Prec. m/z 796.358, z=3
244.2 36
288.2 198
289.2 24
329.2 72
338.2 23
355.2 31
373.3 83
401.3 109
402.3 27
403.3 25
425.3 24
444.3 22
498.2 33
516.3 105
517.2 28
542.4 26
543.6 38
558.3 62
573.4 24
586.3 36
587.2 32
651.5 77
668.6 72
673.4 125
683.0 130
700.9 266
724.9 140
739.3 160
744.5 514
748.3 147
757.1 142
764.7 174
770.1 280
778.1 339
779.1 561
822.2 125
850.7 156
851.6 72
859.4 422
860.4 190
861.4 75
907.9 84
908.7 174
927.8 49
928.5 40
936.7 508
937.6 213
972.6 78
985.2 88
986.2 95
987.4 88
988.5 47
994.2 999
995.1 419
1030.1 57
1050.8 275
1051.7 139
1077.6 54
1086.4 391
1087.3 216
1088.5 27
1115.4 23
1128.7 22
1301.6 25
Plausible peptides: {"SEAIDGN[Deamidated]GEIKGENIDADNDGPR": "90%"}
PTMs: deamidation on N7
Explained intensity: 56%
Backbone bonds with an ion: 14 of 22
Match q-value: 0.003
Taxon: Saccharomyces cerevisiae
Ion assignments:
m/z 329.2: y3
m/z 444.3: y4
m/z 673.4: y6
m/z 744.5: y7
m/z 859.4: y8
m/z 822.2: y15++
m/z 850.7: y16++
m/z 907.9: y17++
m/z 936.7: y18++
m/z 994.2: y19++
m/z 1050.8: y20++
m/z 288.2: b3
m/z 401.3: b4
m/z 516.3: b5
m/z 573.4: b6
m/z 987.4: b10
m/z 1115.4: b11
m/z 1301.6: b13
m/z 651.5: b13++
m/z 764.7: b15++
m/z 1030.1: b20++
m/z 985.2: y19-H2O++
m/z 498.2: b5-H2O
m/z 700.9: y13++ or y20+++
m/z 1086.4: y10 or y21++
m/z 402.3: b4 M+1
m/z 517.2: b5 M+1
m/z 860.4: y8 M+1
m/z 988.5: b10 M+1

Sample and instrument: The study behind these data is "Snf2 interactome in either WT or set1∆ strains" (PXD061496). The origin of the sample is Saccharomyces cerevisiae. Recorded for this sample: material: Snf2-GFP affinity purification; extract: GFP nanobody pull-down, in-gel trypsin digest. For digestion, trypsin was used. The spectra were recorded on Orbitrap Fusion. Fragment tolerance: 0.5 m/z.